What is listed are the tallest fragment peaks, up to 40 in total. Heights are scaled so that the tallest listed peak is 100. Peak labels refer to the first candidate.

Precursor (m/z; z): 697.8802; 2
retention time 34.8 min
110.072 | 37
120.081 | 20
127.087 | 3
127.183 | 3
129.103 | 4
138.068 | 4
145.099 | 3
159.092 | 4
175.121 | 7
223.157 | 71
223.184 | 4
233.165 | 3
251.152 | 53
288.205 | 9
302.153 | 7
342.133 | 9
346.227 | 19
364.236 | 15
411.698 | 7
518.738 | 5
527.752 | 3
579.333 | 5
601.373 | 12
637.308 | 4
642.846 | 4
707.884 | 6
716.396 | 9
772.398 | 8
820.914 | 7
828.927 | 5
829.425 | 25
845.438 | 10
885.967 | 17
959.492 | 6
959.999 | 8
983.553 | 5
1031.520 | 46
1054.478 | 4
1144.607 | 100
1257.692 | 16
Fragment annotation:
175.12,y1 +R
288.21,y2 +I
601.37,y5 +LAE
716.40,y6 +D
845.44,y7 +E
1031.52,y8 +W
1144.61,y9 +I
1257.69,y10 +I
251.15,b2 +HI
364.24,b3 +I
346.23,b3-H2O
223.16,a2
110.07,imm H
159.09,imm W
Peptide matches:
1. HIIWEDLAEIR (confidence 99%)
Modifications: none; Molecular formula: C64H99N17O18; Theoretical neutral mass: 1393.7354 Da; Bonds covered: 8 of 10; Protein match: Amino-acid N-acetyltransferase (SAMN02745219_02502, A0A1M6J4G6); Residues the ladder does not order: L7-E9

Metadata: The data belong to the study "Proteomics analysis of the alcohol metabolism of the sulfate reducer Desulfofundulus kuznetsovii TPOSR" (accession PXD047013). Origin (species): Desulfofundulus sp. TPOSR. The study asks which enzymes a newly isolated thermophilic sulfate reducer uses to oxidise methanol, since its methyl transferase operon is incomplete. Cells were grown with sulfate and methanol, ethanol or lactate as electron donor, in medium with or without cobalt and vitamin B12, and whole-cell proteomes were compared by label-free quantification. Experimental condition: strain: TPOSR (DSM 110707); genome: GCF_011393055.1; material: cells; time: mid-exponential phase. Proteolysis was carried out with trypsin. Spectra from Orbitrap Exploris 480, fragmentation method HCD.